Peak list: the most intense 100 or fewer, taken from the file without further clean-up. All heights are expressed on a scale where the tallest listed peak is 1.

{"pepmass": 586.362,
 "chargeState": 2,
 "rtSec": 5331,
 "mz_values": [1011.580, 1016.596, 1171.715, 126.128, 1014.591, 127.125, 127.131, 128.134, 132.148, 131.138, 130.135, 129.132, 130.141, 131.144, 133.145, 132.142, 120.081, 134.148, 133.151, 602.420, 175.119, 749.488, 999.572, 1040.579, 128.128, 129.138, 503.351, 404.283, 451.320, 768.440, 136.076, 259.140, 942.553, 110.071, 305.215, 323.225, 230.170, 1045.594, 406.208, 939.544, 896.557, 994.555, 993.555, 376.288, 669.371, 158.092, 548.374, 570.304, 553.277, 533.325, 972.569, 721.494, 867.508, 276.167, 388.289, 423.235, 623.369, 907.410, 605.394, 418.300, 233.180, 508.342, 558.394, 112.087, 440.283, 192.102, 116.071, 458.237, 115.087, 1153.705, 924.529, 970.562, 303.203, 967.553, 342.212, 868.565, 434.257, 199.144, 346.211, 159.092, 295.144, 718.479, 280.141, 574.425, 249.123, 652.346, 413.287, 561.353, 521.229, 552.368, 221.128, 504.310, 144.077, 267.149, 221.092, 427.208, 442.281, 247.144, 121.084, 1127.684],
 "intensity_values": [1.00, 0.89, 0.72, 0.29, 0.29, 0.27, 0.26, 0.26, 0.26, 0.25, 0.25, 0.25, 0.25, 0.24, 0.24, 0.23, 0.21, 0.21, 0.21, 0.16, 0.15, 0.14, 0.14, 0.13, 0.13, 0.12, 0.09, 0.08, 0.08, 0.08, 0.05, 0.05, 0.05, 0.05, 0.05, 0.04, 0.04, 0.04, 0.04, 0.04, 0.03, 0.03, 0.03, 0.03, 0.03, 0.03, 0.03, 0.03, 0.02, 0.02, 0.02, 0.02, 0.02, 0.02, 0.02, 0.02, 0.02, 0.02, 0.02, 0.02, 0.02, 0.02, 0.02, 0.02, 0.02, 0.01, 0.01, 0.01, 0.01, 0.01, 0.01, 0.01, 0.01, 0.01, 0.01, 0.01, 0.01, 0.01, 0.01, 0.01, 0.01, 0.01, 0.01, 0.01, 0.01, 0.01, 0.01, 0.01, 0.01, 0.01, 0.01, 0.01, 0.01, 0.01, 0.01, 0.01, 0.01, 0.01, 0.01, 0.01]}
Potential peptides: {"[+304.2071]-VVVFFTR": "confident, 99%"}
PTMs: a TMTpro tag on the N-terminus
Molecular formula: C51[13C]7H91N11[15N]2O12
Matched intensity: 62%
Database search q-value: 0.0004
Stretches of unproven order: none
Ions assigned:
| m/z | ion |
|---|---|
| 175.119 | y1 |
| 276.167 | y2 |
| 423.235 | y3 |
| 570.304 | y4 |
| 669.371 | y5 |
| 768.440 | y6 |
| 404.283 | b1 |
| 503.351 | b2 |
| 602.420 | b3 |
| 749.488 | b4 |
| 896.557 | b5 |
| 158.092 | y1-NH3 |
| 259.140 | y2-NH3 |
| 406.208 | y3-NH3 |
| 553.277 | y4-NH3 |
| 652.346 | y5-NH3 |
| 376.288 | a1 |
| 574.425 | a3 |
| 721.494 | a4 |
| 868.565 | a5 |
| 1171.715 | prec |
| 346.211 | internal VVF |
| 112.087 | immonium R-NH3 |
| 120.081 | immonium F |
| 305.215 | intact tag |
| 126.128 | reporter |
| 127.125 | reporter |
| 127.131 | reporter |
| 128.128 | reporter |
| 128.134 | reporter |
| 129.132 | reporter |
| 129.138 | reporter |
| 130.135 | reporter |
| 130.141 | reporter |
| 131.138 | reporter |
| 131.144 | reporter |
| 132.142 | reporter |
| 132.148 | reporter |
| 133.145 | reporter |
| 133.151 | reporter |
| 134.148 | reporter |
| 121.084 | immonium F M+1 |

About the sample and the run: Source species: Rattus norvegicus. Conditions of this sample: material: hippocampus; time: young adult (8 weeks old at start); tmt mix: ethanol gavage and water gavage rats; fraction: 1. Proteins were cut into peptides with trypsin. Measurements were performed with Q Exactive HF as the instrument.